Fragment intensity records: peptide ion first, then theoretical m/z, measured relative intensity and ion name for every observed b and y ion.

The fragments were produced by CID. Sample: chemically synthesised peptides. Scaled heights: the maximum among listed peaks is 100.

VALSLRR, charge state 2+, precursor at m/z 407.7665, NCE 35
171.113|52 b2
175.119|100 y1
266.172|15 y4++
284.197|10 b3
322.714|97 y5++
331.220|13 y2
358.232|90 y6++
371.229|10 b4
444.304|16 y3
484.313|8 b5
531.336|47 y4
640.414|98 b6
644.420|31 y5
715.457|10 y6

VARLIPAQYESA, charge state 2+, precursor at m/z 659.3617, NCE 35
440.298|2 b4
469.193|6 y4
506.801|5 b9++
553.382|100 b5
571.322|16 b10++
597.251|4 y5
609.828|4 y11++
614.838|22 b11++
650.435|19 b6
721.472|4 b7
765.341|81 y7
849.531|16 b8
878.425|1 y8
991.509|1 y9
1012.594|7 b9
1141.636|10 b10

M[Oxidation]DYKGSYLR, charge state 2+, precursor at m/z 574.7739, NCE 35
175.119|13 y1
263.070|15 b2
288.203|19 y2
298.164|1 y5++
362.211|9 y6++
426.133|26 b3
431.176|2 b7++
443.743|100 y7++
451.266|10 y3
487.718|12 b8++
501.256|19 y8++
538.298|15 y4
554.228|7 b4
595.320|87 y5
611.249|3 b5
698.281|2 b6
723.415|40 y6
861.345|4 b7
886.478|27 y7
974.429|11 b8
1001.505|5 y8

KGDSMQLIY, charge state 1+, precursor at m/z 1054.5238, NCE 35
519.223|5 b5
536.308|2 y4
647.282|10 b6
760.366|31 b7
873.450|100 b8